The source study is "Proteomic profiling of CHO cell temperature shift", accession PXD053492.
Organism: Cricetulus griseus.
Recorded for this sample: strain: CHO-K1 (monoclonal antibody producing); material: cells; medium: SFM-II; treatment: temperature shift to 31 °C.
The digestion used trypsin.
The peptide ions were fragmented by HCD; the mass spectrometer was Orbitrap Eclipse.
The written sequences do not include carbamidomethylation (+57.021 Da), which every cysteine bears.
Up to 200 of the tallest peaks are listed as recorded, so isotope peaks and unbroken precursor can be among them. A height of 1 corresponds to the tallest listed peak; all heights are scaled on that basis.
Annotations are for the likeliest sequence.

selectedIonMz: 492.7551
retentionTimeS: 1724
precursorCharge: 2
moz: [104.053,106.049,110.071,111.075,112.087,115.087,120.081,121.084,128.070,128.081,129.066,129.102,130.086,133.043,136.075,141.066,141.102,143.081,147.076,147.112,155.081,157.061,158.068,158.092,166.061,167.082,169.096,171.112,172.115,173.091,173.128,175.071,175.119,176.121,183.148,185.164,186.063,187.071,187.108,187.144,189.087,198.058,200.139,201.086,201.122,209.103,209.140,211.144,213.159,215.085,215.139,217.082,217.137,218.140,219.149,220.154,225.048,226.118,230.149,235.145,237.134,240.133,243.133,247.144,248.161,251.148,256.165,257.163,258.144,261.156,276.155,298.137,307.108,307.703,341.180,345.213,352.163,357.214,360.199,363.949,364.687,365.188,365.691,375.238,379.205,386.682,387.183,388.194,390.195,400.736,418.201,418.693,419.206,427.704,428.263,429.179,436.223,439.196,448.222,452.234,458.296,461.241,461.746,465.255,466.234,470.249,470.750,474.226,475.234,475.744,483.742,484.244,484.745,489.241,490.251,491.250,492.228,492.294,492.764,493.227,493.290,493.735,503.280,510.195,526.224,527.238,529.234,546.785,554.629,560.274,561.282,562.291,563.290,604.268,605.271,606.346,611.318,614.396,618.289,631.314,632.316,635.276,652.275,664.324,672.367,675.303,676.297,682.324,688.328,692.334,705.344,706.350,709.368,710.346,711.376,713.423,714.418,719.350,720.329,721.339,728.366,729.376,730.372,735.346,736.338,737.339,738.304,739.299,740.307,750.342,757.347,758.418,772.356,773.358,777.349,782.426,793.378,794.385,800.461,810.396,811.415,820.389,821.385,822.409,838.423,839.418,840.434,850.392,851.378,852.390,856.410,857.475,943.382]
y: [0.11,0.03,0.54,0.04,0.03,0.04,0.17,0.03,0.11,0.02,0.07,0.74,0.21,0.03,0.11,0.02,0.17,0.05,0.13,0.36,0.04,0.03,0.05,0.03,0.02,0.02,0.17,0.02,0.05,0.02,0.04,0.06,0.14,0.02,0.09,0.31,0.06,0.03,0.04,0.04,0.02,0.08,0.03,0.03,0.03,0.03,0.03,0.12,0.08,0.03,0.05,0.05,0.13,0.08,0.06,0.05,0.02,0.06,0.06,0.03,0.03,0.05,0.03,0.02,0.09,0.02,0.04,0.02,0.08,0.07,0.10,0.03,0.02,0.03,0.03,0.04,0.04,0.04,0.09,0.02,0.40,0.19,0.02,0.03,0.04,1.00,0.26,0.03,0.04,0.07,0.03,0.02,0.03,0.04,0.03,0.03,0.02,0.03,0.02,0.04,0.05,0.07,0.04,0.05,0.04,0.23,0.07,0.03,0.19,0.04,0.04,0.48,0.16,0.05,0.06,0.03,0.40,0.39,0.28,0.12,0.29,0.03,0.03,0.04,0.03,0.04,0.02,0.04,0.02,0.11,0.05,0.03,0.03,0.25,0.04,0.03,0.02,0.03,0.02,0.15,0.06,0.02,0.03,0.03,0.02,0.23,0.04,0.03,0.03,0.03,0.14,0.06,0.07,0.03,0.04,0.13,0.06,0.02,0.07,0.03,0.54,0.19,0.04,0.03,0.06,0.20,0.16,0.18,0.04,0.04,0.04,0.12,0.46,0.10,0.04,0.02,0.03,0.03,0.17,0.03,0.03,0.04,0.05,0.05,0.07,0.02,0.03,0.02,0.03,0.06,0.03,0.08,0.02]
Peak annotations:
386.682 → y7^2
484.244 → p-NH3^2
772.356 → y7
185.164 → a2
387.183 → y7^2 isotope
604.268 → y5
675.303 → y6
484.745 → p-NH3^2 isotope
175.119 → y1
773.358 → y7 isotope
360.199 → y3
213.159 → b2
427.704 → y8-NH3^2
605.271 → y5 isotope
298.137 → int(PAE)
158.092 → y1-NH3
112.087 → R-NH3 immonium
664.324 → b7-H2O
810.396 → b8
793.378 → b8-NH3
176.121 → y1 isotope
Sequence: LVPAEDGQR 99%
Modified residues: none
Explained intensity: 23%
Backbone bonds with an ion: 5 of 8
Observed mass: 983.496 Da
Further peaks fit a co-eluting peptide: SSDVHSSGSSDAHPLLENK, charge 4, m/z 492.48; its peaks: y1 147.112, b2 175.071, y2 261.156, y3 390.195, y4 503.280, b5 526.224, y6 713.423